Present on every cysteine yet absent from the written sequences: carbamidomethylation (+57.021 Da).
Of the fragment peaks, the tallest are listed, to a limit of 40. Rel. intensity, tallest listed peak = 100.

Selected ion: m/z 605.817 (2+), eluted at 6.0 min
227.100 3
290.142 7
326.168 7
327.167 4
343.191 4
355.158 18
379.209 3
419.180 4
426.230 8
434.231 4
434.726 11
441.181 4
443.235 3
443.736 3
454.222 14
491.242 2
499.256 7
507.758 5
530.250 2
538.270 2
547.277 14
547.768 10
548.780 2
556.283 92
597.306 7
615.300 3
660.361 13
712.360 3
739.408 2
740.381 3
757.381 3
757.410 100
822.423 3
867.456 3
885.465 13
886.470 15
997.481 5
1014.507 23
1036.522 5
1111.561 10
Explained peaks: 290.142 (y2); 419.180 (y3); 547.277 (y4); 660.361 (y5); 757.410 (y6); 379.209 (y6++); 885.465 (y7); 443.235 (y7++); 326.168 (b3); 454.222 (b4); 1036.522 (b9); 530.250 (y4-NH3); 739.408 (y6-H2O); 740.381 (y6-NH3); 867.456 (y7-H2O); 434.231 (y7-H2O++); 434.726 (y7-NH3++); 426.230 (a4); 597.306 (precursor-NH3++)
What it could be:
- DPLQPIKEDR - very high
Modified residues: none; Monoisotopic mass: 1209.6354 Da; Explained intensity: 50%; Bond coverage: 7 of 9; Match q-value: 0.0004; Observed mass: 1209.619 Da; Order not fixed by the main ion series: D1-L3

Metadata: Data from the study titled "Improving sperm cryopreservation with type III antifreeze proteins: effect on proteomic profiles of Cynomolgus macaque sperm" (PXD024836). Recorded for this sample: organism: Macaca fascicularis; material: sperm. Protease used: trypsin. The experiment used timsTOF Pro as its mass spectrometer.